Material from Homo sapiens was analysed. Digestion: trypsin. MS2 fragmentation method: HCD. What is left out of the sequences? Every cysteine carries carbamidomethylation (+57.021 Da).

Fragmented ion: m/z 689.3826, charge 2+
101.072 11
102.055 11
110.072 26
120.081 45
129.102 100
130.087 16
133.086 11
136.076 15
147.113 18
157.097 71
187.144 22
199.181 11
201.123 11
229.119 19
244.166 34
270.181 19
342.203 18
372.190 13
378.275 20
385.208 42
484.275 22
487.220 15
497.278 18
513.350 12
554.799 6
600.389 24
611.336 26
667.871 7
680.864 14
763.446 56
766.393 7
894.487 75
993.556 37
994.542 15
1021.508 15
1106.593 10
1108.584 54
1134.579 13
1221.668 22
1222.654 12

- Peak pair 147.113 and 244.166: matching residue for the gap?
  Here the gap is 97.053, a match for proline (P) with its residue mass of 97.053.

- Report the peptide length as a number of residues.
  A total of 11 residues.

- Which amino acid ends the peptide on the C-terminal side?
  Lysine, written K.

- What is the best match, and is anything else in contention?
  - [Carbamyl]-ILDVMYSRLPK [firm]

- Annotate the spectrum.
  129.102 a1; 130.087 y1-NH3; 136.076 imm(Y); 147.113 y1; 157.097 b1; 201.123 int LD-CO; 229.119 int LD; 244.166 y2; 270.181 b2; 385.208 b3; 484.275 b4; 497.278 y8++; 513.350 y4; 554.799 y9++; 611.336 y10++; 680.864 precursor-NH3++; 763.446 y6; 894.487 y7; 993.556 y8; 1021.508 b8; 1108.584 y9; 1221.668 y10

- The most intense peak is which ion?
  The signal at m/z 129.102 corresponds to a1, namely the first residue (I), charge 1+, minus CO.